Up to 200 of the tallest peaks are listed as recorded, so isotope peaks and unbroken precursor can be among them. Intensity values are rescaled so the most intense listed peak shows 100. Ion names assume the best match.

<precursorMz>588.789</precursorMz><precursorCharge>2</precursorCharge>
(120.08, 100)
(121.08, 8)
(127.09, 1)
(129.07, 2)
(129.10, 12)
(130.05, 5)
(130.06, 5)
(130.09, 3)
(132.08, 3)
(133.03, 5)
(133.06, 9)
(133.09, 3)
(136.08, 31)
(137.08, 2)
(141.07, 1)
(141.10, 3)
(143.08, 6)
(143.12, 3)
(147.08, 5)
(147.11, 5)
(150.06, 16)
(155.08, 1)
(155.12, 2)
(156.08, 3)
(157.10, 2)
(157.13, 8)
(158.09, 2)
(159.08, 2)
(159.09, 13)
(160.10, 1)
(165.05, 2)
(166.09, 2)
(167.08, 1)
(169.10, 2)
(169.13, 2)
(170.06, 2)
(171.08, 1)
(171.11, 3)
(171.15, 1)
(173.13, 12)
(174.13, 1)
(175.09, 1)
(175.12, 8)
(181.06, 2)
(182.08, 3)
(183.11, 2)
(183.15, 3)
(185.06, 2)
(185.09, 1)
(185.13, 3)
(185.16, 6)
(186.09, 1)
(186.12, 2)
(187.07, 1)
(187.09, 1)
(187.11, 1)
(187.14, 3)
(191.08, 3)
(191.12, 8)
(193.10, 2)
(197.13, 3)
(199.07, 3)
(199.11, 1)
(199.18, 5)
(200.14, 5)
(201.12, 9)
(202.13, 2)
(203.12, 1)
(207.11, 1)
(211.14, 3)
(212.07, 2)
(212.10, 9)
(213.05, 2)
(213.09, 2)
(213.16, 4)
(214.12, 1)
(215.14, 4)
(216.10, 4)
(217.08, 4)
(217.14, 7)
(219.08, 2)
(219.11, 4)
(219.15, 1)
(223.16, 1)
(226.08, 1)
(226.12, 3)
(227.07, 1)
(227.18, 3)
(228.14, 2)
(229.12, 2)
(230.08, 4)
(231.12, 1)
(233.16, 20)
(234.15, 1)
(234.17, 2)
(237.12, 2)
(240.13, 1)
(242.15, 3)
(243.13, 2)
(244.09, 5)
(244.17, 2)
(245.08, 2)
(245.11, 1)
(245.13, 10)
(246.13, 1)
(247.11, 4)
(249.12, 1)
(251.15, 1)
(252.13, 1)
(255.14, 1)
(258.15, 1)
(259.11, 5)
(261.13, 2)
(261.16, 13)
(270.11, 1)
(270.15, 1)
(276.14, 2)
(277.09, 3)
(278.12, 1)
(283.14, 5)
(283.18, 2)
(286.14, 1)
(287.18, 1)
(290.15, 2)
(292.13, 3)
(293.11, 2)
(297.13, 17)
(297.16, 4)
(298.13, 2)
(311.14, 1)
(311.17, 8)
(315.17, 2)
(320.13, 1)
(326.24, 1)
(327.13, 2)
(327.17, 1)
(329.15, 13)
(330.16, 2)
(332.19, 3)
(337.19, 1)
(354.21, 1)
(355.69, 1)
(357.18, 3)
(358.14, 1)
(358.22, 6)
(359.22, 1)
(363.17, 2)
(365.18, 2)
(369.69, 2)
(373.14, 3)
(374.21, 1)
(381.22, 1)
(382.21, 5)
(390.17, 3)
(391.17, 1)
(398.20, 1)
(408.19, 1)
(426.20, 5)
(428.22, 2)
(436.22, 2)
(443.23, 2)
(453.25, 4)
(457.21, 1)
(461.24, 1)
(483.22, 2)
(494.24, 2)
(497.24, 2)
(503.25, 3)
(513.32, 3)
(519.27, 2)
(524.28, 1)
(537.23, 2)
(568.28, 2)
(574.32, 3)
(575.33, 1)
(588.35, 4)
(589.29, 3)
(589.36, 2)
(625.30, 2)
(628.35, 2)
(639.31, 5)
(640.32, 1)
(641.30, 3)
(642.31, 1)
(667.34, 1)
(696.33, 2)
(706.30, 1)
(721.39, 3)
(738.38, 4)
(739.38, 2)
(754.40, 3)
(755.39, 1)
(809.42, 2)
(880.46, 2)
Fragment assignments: 150.06 -> y1+ +M; 297.13 -> y2+ +F; 185.13 -> b2+ +AL; 428.22 -> b4+ +QD; 639.31 -> b6+ +PN; 738.38 -> b7+ +V; 809.42 -> b8+ +A; 880.46 -> b9+ +A; 157.13 -> a2+; 242.15 -> internal-VAA; 290.15 -> internal-AAF; 311.17 -> internal-PNV; 327.13 -> internal-DPN; 357.18 -> internal-LQD; 382.21 -> internal-PNVA; 426.20 -> internal-DPNV; 453.25 -> internal-PNVAA; 120.08 -> F immonium; 121.08 -> F immonium isotope; 298.13 -> y2+ isotope; 739.38 -> b7+ isotope
ID: ALQDPNVAAFM
Confidence: leaning
Lower-ranked matches: n/a
Precursor neutral mass: 1175.563 Da

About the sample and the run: The sample was prepared from Mus musculus. Recorded for this sample: material: kidney mitochondrial membranes; genotype: wild type; health: healthy; time: age 4-5 weeks. Proteins were proteolysed with trypsin. Fragment spectra were generated by HCD and measured on Q Exactive HF.